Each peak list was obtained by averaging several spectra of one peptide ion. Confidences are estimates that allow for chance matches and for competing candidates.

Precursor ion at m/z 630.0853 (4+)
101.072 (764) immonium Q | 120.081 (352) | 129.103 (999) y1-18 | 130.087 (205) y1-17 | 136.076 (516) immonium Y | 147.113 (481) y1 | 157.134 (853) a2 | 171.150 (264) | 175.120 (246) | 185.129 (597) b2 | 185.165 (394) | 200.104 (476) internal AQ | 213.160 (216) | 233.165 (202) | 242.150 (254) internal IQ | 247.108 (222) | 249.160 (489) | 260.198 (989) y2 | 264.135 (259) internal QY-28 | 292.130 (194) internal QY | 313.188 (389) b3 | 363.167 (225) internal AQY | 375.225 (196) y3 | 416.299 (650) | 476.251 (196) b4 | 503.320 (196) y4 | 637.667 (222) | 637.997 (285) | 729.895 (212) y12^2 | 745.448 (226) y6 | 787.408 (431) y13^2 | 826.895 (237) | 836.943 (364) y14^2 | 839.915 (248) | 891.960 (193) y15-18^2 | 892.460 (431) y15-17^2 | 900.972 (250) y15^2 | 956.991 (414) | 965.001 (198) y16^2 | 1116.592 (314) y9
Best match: LAQYIQQVDDKVNQELEKDLK
Confidence: very high, 99%
Mods: none
Formula: C110H181N29O38
Matched intensity: 70%
Protein match: Chain length determinant protein (wzzB, P76372)
Order not shown by the fragments: L1-A2, D10-V12, N13-E15, L16-E17

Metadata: The sample material stems from Escherichia coli. Fragmentation by HCD.